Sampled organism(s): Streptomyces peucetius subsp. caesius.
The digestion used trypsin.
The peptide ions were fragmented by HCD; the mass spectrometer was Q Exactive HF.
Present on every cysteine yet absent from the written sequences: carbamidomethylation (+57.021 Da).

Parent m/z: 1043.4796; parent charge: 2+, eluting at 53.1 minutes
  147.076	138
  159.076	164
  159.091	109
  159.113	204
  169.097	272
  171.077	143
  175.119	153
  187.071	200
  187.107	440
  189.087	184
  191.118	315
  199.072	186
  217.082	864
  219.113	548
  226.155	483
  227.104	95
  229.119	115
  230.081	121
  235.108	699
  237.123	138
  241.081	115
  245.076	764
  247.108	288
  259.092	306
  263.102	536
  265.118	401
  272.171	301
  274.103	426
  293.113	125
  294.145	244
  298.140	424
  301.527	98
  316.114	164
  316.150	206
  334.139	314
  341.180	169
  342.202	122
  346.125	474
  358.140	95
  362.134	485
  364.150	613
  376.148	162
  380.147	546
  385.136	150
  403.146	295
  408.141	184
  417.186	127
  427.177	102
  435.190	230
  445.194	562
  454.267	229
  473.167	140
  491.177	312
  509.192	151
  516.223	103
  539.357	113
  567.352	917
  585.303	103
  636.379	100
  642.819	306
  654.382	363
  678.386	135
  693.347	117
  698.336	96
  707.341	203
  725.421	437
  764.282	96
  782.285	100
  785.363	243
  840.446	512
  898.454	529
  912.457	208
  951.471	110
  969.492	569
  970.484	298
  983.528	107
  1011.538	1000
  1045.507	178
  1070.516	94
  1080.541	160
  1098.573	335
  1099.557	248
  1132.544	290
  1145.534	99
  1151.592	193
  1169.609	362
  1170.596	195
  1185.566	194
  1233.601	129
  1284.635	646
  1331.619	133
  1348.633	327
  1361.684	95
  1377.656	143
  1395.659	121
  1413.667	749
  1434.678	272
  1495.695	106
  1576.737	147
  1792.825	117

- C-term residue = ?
  That is glycine (G).

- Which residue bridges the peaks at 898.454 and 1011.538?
  The peaks are 113.084 apart, matching leucine or isoleucine (L/I) with residue mass 113.084.

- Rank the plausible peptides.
  #1 VSEEPKDLLSADEYTDFAG | confident, 99%

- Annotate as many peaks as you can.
  147.076 (y2); 159.113 (a2); 169.097 (b2-18); 187.107 (b2); 274.103 (SAD internal); 294.145 (y3); 298.140 (b3-18); 316.114 (ADE internal); 316.150 (b3); 334.139 (DFA internal); 341.180 (PKD internal); 342.202 (DLL internal); 346.125 (SEE internal); 362.134 (YTD-18 internal); 364.150 (TDF internal); 380.147 (YTD internal); 403.146 (SADE internal); 408.141 (DEY internal); 427.177 (b4-18); 435.190 (TDFA internal); 445.194 (b4); 454.267 (PKDL internal); 567.352 (PKDLL internal); 585.303 (b11(2+)); 642.819 (b12(2+)); 654.382 (PKDLLS internal); 698.336 (b13-18(2+)); 707.341 (b13(2+)); 785.363 (b7); 898.454 (b8); 1011.538 (b9); 1098.573 (b10); 1151.592 (b11-18); 1169.609 (b11); 1284.635 (b12); 1395.659 (b13-18); 1413.667 (b13); 1576.737 (b14); 1792.825 (b16)

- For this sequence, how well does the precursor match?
  Calc. m/z 1043.4786, error +1.0 ppm.

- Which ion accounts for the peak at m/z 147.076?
  That peak, m/z 147.076, is y2: the last 2 residues (AG), charge 1+.